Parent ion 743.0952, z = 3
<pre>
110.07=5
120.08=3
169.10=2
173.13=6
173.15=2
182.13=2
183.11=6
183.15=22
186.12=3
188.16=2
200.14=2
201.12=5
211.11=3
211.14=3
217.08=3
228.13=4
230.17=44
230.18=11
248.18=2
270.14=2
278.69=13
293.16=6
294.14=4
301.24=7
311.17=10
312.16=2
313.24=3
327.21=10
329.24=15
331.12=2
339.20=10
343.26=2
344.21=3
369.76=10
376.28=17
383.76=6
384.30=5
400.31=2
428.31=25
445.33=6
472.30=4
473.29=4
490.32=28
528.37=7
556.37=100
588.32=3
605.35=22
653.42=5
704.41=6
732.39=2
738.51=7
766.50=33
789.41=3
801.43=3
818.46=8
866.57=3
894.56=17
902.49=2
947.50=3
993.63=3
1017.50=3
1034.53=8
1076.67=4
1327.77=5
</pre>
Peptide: (+229.16)-VVQPIQVTVSENVDNK(+229.16)
How sure: 99%
Mods: a TMT 6/10/11-plex tag on the N-terminus and a TMT 6/10/11-plex tag on K16
Chemical formula: C92[13C]8H169N23[15N]2O31
Calculated monoisotopic mass: 2226.2625 Da
Share of listed intensity explained: 77%
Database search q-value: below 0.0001
Source protein: Low-density lipoprotein receptor-related protein 2 (LRP2, P98164)
Protein positions: 4535-4550
Stretches of unproven order: T8-V9
Fragment annotation:
<pre>
110.07=5 "none"
120.08=3 "none"
169.10=2 "none"
173.13=6 "internal VT-CO"
173.15=2 "none"
182.13=2 "none"
183.11=6 "internal VT-H2O"
183.15=22 "internal PI-CO"
186.12=3 "none"
188.16=2 "none"
200.14=2 "internal VQ-CO"
201.12=5 "internal VT"
211.11=3 "none"
211.14=3 "internal PI"
217.08=3 "internal SE"
228.13=4 "internal VQ"
230.17=44 "tag ion"
230.18=11 "none"
248.18=2 "none"
270.14=2 "none"
278.69=13 "none"
293.16=6 "none"
294.14=4 "none"
301.24=7 "a1"
311.17=10 "none"
312.16=2 "none"
313.24=3 "none"
327.21=10 "none"
329.24=15 "b1"
331.12=2 "internal SEN"
339.20=10 "internal QPI"
343.26=2 "none"
344.21=3 "none"
369.76=10 "none"
376.28=17 "y1"
383.76=6 "none"
384.30=5 "none"
400.31=2 "a2"
428.31=25 "b2"
445.33=6 "none"
472.30=4 "none"
473.29=4 "y2-NH3"
490.32=28 "y2"
528.37=7 "a3"
556.37=100 "b3"
588.32=3 "y3-NH3"
605.35=22 "y3"
653.42=5 "b4"
704.41=6 "y4"
732.39=2 "none"
738.51=7 "a5"
766.50=33 "b5"
789.41=3 "none"
801.43=3 "y5-NH3"
818.46=8 "y5"
866.57=3 "a6"
894.56=17 "b6"
902.49=2 "none"
947.50=3 "y6"
993.63=3 "b7"
1017.50=3 "y7-NH3"
1034.53=8 "y7"
1076.67=4 "b8-H2O"
1327.77=5 "none"
</pre>

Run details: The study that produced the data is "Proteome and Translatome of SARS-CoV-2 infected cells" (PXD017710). Organism: Homo sapiens. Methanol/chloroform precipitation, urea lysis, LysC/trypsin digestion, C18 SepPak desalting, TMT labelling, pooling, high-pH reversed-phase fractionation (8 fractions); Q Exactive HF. Recorded for this sample: run type: fraction series; material: cells; fraction: 4. Proteins were digested with trypsin. MS2 spectra: HCD, acquired on Q Exactive HF.